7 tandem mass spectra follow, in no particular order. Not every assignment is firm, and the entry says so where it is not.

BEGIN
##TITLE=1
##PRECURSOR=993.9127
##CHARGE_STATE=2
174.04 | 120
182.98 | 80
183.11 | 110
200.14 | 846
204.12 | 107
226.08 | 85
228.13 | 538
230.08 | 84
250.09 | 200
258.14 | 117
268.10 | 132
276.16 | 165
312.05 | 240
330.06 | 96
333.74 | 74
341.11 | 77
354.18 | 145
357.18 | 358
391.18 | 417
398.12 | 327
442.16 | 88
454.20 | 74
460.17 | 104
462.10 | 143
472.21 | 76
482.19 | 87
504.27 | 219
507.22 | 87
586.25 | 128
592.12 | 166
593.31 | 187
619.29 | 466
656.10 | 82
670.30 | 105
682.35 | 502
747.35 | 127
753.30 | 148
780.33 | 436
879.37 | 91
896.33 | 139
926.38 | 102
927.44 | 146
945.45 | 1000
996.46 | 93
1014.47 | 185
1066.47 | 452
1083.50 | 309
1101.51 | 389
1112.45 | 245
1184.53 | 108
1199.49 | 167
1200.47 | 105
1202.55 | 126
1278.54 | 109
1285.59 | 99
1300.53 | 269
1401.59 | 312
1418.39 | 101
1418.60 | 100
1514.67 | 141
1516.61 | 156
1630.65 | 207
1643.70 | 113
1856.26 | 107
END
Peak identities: 276.16 -> y2 +EK; 391.18 -> y3 +D; 504.27 -> y4 +L; 619.29 -> y5 +D; 747.35 -> y6 +Q; 945.45 -> y8 +PT; 1112.45 -> y9 +S(ph); 1199.49 -> y10 +S; 1300.53 -> y11 +T; 1401.59 -> y12 +T; 1516.61 -> y13 +D; 1630.65 -> y14 +N; 228.13 -> b2 +NL; 357.18 -> b3 +E; 586.25 -> b5 +ND; 258.14 -> y2-18; 927.44 -> y8-18; 1014.47 -> y9-98; 1101.51 -> y10-98; 1202.55 -> y11-98; 454.20 -> b4-17; 200.14 -> a2; 230.08 -> int(ND); 460.17 -> int(ENDT); 472.21 -> int(LEND); 670.30 -> int(PTQDLD); 1200.47 -> y10 iso1
Candidate peptides:
- NLENDTTSS(ph)PTQDLDEK (very high)
Theoretical neutral mass: 1985.8103 Da
Intensity explained: 55%

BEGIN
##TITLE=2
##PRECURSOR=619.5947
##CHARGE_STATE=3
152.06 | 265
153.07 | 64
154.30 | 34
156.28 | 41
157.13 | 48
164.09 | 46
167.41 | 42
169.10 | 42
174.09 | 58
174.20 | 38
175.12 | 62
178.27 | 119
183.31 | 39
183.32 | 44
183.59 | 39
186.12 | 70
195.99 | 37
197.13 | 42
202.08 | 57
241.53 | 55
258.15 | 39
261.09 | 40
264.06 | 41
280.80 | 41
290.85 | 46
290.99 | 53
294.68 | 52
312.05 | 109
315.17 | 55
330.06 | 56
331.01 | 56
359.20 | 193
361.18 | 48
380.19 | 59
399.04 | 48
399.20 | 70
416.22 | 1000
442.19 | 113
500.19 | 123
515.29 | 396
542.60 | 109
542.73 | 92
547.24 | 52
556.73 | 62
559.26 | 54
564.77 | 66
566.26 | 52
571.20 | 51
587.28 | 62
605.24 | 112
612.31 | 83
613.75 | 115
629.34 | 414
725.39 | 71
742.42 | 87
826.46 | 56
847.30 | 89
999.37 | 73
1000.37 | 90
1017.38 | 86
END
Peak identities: 175.12 -> y1 +R; 359.20 -> y3 +PS; 416.22 -> y4 +G; 515.29 -> y5 +V; 258.15 -> y5^2; 629.34 -> y6 +N; 742.42 -> y7 +L; 202.08 -> b2 +NS; 315.17 -> b3 +L; 847.30 -> b7; 399.20 -> y4-17; 612.31 -> y6-17; 725.39 -> y7-17; 1017.38 -> b9-98; 174.09 -> a2
Candidate peptides:
- NSLNHS(ph)NS(ph)TLNVGPSR (moderate)
- NSLNHS(ph)NST(ph)LNVGPSR (very low)
- NSLNHSNS(ph)T(ph)LNVGPSR (very low)
Positional isomers that this scan does not fully resolve.

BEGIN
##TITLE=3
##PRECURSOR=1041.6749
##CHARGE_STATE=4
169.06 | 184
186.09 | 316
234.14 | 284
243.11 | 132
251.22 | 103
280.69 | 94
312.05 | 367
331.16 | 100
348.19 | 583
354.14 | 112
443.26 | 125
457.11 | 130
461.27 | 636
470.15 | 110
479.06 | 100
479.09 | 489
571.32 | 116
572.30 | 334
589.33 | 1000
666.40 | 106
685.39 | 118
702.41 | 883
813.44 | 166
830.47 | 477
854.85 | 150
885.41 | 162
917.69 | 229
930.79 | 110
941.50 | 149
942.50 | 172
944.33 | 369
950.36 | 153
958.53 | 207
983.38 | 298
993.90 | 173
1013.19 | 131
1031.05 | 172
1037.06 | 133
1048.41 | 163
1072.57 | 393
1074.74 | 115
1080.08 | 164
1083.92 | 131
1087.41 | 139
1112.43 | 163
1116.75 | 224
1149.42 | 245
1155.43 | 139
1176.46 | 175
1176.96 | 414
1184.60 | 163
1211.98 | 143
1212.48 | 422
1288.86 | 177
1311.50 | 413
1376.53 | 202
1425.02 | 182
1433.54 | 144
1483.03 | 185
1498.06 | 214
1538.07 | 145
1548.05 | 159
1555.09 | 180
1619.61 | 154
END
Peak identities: none
Candidate peptides: none found

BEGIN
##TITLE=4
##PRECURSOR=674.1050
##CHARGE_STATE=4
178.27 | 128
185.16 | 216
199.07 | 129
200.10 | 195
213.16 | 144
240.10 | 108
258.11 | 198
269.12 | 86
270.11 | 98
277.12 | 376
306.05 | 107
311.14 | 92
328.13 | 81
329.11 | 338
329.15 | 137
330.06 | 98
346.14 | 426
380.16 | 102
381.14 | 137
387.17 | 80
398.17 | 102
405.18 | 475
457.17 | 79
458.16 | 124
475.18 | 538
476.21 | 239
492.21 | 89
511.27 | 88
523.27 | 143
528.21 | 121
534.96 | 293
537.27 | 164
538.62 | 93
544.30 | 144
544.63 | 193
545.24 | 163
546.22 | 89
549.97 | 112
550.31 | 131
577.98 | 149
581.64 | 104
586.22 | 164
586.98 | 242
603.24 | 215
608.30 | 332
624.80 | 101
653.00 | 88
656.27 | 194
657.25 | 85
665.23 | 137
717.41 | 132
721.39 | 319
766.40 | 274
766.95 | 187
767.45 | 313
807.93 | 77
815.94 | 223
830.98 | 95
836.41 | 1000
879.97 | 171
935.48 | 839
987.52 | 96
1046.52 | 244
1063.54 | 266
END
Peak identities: none
Candidate peptides: no reliable match

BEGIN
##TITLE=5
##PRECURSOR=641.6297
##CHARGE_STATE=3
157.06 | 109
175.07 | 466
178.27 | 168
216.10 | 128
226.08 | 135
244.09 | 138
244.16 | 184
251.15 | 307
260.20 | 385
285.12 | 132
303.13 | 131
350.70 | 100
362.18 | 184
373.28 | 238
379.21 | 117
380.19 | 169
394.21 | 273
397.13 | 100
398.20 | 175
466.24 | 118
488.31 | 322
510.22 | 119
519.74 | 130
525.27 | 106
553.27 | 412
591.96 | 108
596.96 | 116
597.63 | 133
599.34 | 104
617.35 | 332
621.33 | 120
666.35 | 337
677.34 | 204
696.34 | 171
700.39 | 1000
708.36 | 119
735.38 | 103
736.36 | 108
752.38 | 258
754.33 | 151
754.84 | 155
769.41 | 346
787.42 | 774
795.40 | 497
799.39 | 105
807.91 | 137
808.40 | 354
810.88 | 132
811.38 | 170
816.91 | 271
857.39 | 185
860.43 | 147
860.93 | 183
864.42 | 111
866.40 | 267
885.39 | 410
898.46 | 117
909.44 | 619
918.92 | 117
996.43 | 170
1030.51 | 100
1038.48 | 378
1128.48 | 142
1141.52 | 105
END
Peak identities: 260.20 -> y2 +LK; 373.28 -> y3 +I; 488.31 -> y4 +D; 617.35 -> y5 +E; 885.39 -> y7 +ST(ph); 1128.48 -> y9 +NE; 754.33 -> y12^2 +HIE; 810.88 -> y13^2 +I; 175.07 -> b2 +SS; 303.13 -> b3 +Q; 553.27 -> b5 +IH; 666.35 -> b6 +I; 795.40 -> b7 +E; 398.20 -> b7^2; 909.44 -> b8 +N; 1038.48 -> b9 +E; 519.74 -> b9^2; 599.34 -> y5-18; 700.39 -> y6-98; 350.70 -> y6-98^2; 787.42 -> y7-98; 394.21 -> y7-98^2; 996.43 -> y8-18; 1030.51 -> y9-98; 866.40 -> y14-17^2; 157.06 -> b2-18; 285.12 -> b3-18; 525.27 -> a5; 216.10 -> int(SQ); 226.08 -> int(EN-18); 244.09 -> int(EN); 251.15 -> int(IH); 362.18 -> int(HIE-18); 379.21 -> int(QIH); 380.19 -> int(HIE); 466.24 -> int(SQIH); 754.84 -> y12^2 iso1; 811.38 -> y13^2 iso1
Candidate peptides:
- SSQIHIENEST(ph)EDILK (very high)
Theoretical neutral mass: 1921.8670 Da
Intensity explained: 71%

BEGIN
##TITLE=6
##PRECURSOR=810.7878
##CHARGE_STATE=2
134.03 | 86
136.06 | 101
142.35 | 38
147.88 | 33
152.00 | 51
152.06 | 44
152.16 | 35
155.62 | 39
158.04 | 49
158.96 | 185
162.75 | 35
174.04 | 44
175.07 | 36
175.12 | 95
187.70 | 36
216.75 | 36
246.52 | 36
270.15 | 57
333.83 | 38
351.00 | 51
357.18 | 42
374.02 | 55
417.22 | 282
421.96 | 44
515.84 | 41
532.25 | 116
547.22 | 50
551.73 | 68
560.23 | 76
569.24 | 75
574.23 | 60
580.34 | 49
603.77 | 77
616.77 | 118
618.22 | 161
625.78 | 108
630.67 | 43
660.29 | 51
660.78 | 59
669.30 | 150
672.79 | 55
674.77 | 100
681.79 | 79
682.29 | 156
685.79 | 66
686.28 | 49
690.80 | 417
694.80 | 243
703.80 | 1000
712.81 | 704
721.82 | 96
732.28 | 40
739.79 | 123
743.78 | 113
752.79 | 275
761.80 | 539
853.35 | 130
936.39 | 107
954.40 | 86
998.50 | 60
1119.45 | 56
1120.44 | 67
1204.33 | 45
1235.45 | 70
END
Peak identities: 175.12 -> y1 +R; 417.22 -> y4 +GAN; 532.25 -> y5 +D; 669.30 -> y6 +H; 175.07 -> b2 +SS; 853.35 -> y8-98; 954.40 -> y9-98; 1235.45 -> y11-98; 618.22 -> y11-98^2; 270.15 -> b3-18; 357.18 -> b4-98; 761.80 -> prec-98^2
Candidate peptides:
- SSIS(ph)NTS(ph)DHDGANR (high)
Theoretical neutral mass: 1619.5614 Da
Intensity explained: 23%

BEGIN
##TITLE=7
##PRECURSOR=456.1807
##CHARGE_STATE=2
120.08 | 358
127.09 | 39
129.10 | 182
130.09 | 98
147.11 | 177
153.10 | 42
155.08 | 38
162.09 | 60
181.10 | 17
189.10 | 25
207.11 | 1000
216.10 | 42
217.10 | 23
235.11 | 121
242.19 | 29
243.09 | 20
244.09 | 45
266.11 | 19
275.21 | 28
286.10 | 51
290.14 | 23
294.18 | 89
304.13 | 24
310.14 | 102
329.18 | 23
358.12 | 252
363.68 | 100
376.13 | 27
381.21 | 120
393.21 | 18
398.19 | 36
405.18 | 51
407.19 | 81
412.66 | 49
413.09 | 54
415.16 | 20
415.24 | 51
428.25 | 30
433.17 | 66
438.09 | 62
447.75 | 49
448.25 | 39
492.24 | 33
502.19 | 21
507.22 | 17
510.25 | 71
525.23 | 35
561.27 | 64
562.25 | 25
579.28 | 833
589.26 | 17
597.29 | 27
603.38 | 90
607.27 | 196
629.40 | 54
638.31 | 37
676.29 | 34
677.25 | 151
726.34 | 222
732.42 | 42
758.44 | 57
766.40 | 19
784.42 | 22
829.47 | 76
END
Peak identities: 147.11 -> y1 +K; 294.18 -> y2 +F; 381.21 -> y3 +S; 510.25 -> y4 +E; 677.25 -> y5 +S(ph); 412.66 -> y6^2 +F; 235.11 -> b2 +SF; 129.10 -> y1-18; 130.09 -> y1-17; 492.24 -> y4-18; 579.28 -> y5-98; 290.14 -> y5-98^2; 726.34 -> y6-98; 363.68 -> y6-98^2; 217.10 -> b2-18; 304.13 -> b3-98; 433.17 -> b4-98; 207.11 -> a2; 407.19 -> prec-98^2; 120.08 -> imm F
Candidate peptides:
- SFS(ph)ESFK (very high)
Theoretical neutral mass: 910.3474 Da
Intensity explained: 65%

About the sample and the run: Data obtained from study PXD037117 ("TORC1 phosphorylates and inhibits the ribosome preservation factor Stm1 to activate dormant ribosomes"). Species listed for the study: Saccharomyces cerevisiae and Homo sapiens. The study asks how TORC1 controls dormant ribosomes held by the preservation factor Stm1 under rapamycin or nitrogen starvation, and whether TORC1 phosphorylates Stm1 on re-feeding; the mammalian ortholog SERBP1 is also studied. Instrument = Orbitrap Fusion Lumos.